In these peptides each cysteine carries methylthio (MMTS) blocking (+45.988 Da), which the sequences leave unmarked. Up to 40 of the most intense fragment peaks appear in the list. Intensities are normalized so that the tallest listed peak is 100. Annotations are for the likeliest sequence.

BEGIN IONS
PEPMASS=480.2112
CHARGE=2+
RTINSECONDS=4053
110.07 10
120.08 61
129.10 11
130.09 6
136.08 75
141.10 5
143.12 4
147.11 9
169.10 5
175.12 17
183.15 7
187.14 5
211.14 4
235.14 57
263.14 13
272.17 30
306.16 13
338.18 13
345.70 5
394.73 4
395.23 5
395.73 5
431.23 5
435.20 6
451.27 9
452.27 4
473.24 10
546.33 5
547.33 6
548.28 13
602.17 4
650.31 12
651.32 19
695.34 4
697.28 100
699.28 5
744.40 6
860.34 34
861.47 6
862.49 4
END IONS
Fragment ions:
  136.08 Imm-Y
  175.12 y(1)
  235.14 a(2)
  263.14 b(2)
  306.16 y(2)
  435.20 y(3)
  548.28 y(4)
  697.28 y(5)
  860.34 y(6)
Sequence: VYCLEMR
Posterior probability: 99%
Modifications: only the fixed ones; Elemental formula: C40H66N10O11S3; Precursor error: +0.4 ppm; Bond coverage: 6 of 6; Protein's organism: Rattus norvegicus; Neutral mass: 958.408 Da; Stretches of unproven order: none

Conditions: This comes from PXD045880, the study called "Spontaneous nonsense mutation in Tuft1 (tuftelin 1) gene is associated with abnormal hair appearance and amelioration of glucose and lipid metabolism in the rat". The sample is from Rattus norvegicus. The sample: strain: BXH6 recombinant inbred; material: liver; genotype: wild type. For digestion, trypsin was used. Precursors were fragmented using HCD; instrument: Orbitrap Exploris 480.